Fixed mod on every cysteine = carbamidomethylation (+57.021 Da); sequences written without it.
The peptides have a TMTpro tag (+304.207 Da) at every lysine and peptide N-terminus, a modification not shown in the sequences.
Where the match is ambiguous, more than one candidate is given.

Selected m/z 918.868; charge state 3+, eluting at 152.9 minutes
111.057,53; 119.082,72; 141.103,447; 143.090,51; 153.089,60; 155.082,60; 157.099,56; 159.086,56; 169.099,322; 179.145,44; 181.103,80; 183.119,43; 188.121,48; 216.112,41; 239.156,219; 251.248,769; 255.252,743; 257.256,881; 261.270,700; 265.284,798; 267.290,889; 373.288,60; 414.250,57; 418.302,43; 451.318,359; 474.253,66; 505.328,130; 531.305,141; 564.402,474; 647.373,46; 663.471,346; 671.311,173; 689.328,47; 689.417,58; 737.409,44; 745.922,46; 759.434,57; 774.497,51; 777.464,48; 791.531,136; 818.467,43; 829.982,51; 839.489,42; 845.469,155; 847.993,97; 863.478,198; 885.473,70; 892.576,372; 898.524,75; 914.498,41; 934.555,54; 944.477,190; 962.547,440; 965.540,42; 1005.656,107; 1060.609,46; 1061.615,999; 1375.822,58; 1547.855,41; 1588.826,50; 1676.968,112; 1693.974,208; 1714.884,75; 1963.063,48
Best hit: LSPSSSVVPAFNTGTITQVIK
Reliability: 0.99
Modified residues: only the fixed ones; Elemental formula: C112[13C]14H210N26[15N]4O37; Calculated monoisotopic mass: 2753.5824 Da; Matched intensity: 34%; Bonds covered: 12 of 20; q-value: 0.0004; Protein match: AP-1 complex subunit gamma (Ap1g1, A0A8C2MXJ3); Residues: 766-786; Cleavage: one end was not made by the enzyme; Stretches of unproven order: P3-S4, P9-T15
Peaks accounted for: y1 (451.318), y2 (564.402), y3 (663.471), y4 (791.531), y5 (892.576), y6 (1005.656), y13 (1693.974), b1 (418.302), b2 (505.328), b4 (689.417), b6 (863.478), b7 (962.547), b8 (1061.615), y4-NH3 (774.497), y13-NH3 (1676.968), b6-H2O (845.469), a7 (934.555)

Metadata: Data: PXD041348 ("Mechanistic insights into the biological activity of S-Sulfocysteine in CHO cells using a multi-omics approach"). Species: Cricetulus griseus. Sample details: run type: fraction series; strain: CHO-K1 GS; material: cells; extract: tryptic peptides, high pH reversed-phase fraction; fraction: fraction 4. The digestion used trypsin. Mass spectrometer: timsTOF Pro.